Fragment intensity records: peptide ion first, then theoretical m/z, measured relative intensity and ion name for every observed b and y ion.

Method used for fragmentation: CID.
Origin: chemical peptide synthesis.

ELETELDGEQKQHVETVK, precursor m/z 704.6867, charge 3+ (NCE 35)
243.13 262 = b2
246.18 55 = y2
288.17 34 = y5^2+
347.23 333 = y3
356.70 240 = y6^2+
372.18 142 = b3
420.73 109 = y7^2+
473.22 150 = b4
476.27 475 = y4
484.78 492 = y8^2+
548.81 828 = y9^2+
575.34 927 = y5
602.27 199 = b5
613.33 426 = y10^2+
641.84 9966 = y11^2+
700.83 12 = b12^2+
712.40 690 = y6
715.35 108 = b6
755.90 10000 = y13^2+
769.36 215 = b13^2+
818.89 91 = b14^2+
820.42 5957 = y14^2+
830.38 309 = b7
840.46 618 = y7
870.94 9429 = y15^2+
883.42 310 = b15^2+
887.40 47 = b8
933.94 136 = b16^2+
935.46 8193 = y16^2+
968.55 128 = y8
983.47 844 = b17^2+
992.01 259 = y17^2+
1016.44 69 = b9
1096.61 36 = y9
1144.50 39 = b10
1272.60 26 = b11
1282.68 45 = y11
1400.65 21 = b12
1537.71 6 = b13

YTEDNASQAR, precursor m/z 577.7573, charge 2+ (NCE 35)
175.12 465 = y1
246.16 2267 = y2
265.12 3442 = b2
374.21 2185 = y3
381.18 43 = y7^2+
394.16 494 = b3
445.70 1476 = y8^2+
461.25 8789 = y4
496.23 1730 = y9^2+
509.19 2056 = b4
532.28 3433 = y5
623.23 1052 = b5
646.33 3203 = y6
694.27 1410 = b6
761.35 4805 = y7
781.30 233 = b7
890.40 10000 = y8
909.36 575 = b8
980.40 353 = b9
991.44 931 = y9

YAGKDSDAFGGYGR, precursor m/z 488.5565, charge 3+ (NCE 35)
175.12 111 = y1
198.11 88 = y3^2+
210.62 12 = b4^2+
226.62 83 = y4^2+
232.14 517 = y2
235.11 731 = b2
255.13 566 = y5^2+
268.13 144 = b5^2+
292.13 116 = b3
311.65 30 = b6^2+
328.66 3274 = y6^2+
364.18 396 = y7^2+
369.16 220 = b7^2+
395.20 1315 = y3
404.68 1076 = b8^2+
420.22 356 = b4
421.69 300 = y8^2+
452.23 3086 = y4
465.21 1274 = y9^2+
478.21 4832 = b9^2+
506.72 909 = b10^2+
509.25 10000 = y5
535.23 637 = b11^2+
535.25 637 = b5
586.77 120 = y11^2+
615.28 4136 = y12^2+
616.76 781 = b12^2+
622.28 88 = b6
645.28 279 = b13^2+
650.80 496 = y13^2+
656.32 1060 = y6
727.35 111 = y7
737.31 315 = b7
808.35 3215 = b8
842.38 12 = y8
929.41 8 = y9
955.42 358 = b9
1012.44 24 = b10
1044.44 5 = y10
1069.46 20 = b11

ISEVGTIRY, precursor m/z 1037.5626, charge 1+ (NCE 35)
330.17 78 = b3
338.18 233 = y2
429.23 253 = b4
451.27 391 = y3
486.26 101 = b5
552.31 244 = y4
587.30 278 = b6
609.34 600 = y5
700.39 229 = b7
708.40 10000 = y6
837.45 518 = y7
856.49 4783 = b8
924.48 284 = y8

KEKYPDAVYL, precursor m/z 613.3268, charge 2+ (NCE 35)
258.14 239 = b2
295.17 5576 = y2
381.20 80 = b6^2+
386.24 615 = b3
394.23 203 = y3
416.71 156 = b7^2+
465.27 233 = y4
466.25 2281 = b8^2+
547.78 10000 = b9^2+
549.28 2749 = y9^2+
549.30 2749 = b4
580.30 48 = y5
646.36 147 = b5
677.35 1821 = y6
761.38 1412 = b6
832.42 950 = b7
840.41 1061 = y7
931.49 9395 = b8
968.51 891 = y8
1094.55 306 = b9
1097.55 1569 = y9

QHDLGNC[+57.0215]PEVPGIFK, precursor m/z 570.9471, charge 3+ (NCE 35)
191.08 18 = b3^2+
204.14 83 = y3^2+
266.12 67 = b2
276.13 215 = b5^2+
281.17 257 = y5^2+
294.18 392 = y2
330.71 150 = y6^2+
333.15 999 = b6^2+
381.15 119 = b3
395.23 692 = y7^2+
407.27 191 = y3
413.17 3406 = b7^2+
443.76 10000 = y8^2+
461.70 292 = b8^2+
464.29 382 = y4
494.24 386 = b4
523.77 1108 = y9^2+
526.22 1835 = b9^2+
551.26 718 = b5
561.34 6489 = y5
575.75 38 = b10^2+
609.30 283 = y11^2+
624.28 332 = b11^2+
652.79 373 = b12^2+
660.41 1277 = y6
665.30 984 = b6
709.33 801 = b13^2+
723.36 173 = y13^2+
782.86 335 = b14^2+
789.45 701 = y7
825.33 3325 = b7
886.50 6504 = y8
922.38 84 = b8
1046.53 29 = y9
1150.49 76 = b10
1217.60 27 = y11

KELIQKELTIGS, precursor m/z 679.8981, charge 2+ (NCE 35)
258.14 2979 = b2
276.16 614 = y3
370.74 273 = b6^2+
371.23 3550 = b3
374.22 16 = y7^2+
377.20 649 = y4
435.26 475 = b7^2+
438.25 162 = y8^2+
484.31 7153 = b4
490.29 792 = y5
491.80 1560 = b8^2+
494.79 154 = y9^2+
542.32 3635 = b9^2+
551.33 90 = y10^2+
598.87 10000 = b10^2+
612.37 5830 = b5
615.85 294 = y11^2+
619.33 647 = y6
627.38 5386 = b11^2+
740.47 2510 = b6
747.42 4451 = y7
869.51 2242 = b7
875.48 4644 = y8
982.59 7266 = b8
988.57 3303 = y9
1083.64 5142 = b9
1101.65 3562 = y10
1196.72 451 = b10
1230.69 3325 = y11
1253.75 59 = b11

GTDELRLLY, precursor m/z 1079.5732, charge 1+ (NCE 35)
403.15 113 = b4
408.25 25 = y3
516.23 286 = b5
564.35 331 = y4
672.33 2306 = b6
677.43 6611 = y5
785.42 967 = b7
806.48 10000 = y6
898.50 2915 = b8
921.50 742 = y7
1022.55 112 = y8

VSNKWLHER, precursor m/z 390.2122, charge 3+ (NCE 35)
175.12 1058 = y1
187.11 420 = b2
215.13 58 = b4^2+
221.11 485 = y3^2+
277.66 141 = y4^2+
301.15 78 = b3
304.16 547 = y2
308.17 144 = b5^2+
364.71 185 = b6^2+
370.70 470 = y5^2+
429.25 171 = b4
433.24 282 = b7^2+
434.74 504 = y6^2+
441.22 1278 = y3
491.76 2776 = y7^2+
497.76 314 = b8^2+
535.28 10000 = y8^2+
554.30 398 = y4
615.32 118 = b5
728.41 118 = b6
740.38 548 = y5
865.47 3 = b7
868.48 78 = y6

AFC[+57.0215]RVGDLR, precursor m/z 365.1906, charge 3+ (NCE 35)
175.12 155 = y1
202.12 20 = y3^2+
219.11 1000 = b2
268.13 197 = b4^2+
280.16 47 = y5^2+
288.20 1643 = y2
317.66 276 = b5^2+
346.17 204 = b6^2+
358.21 1129 = y6^2+
379.14 72 = b3
403.23 101 = y3
403.68 485 = b7^2+
438.23 10000 = y7^2+
460.23 502 = b8^2+
460.25 502 = y4
511.76 997 = y8^2+
535.24 103 = b4
559.32 122 = y5
634.31 15 = b5
691.33 2 = b6
806.36 2 = b7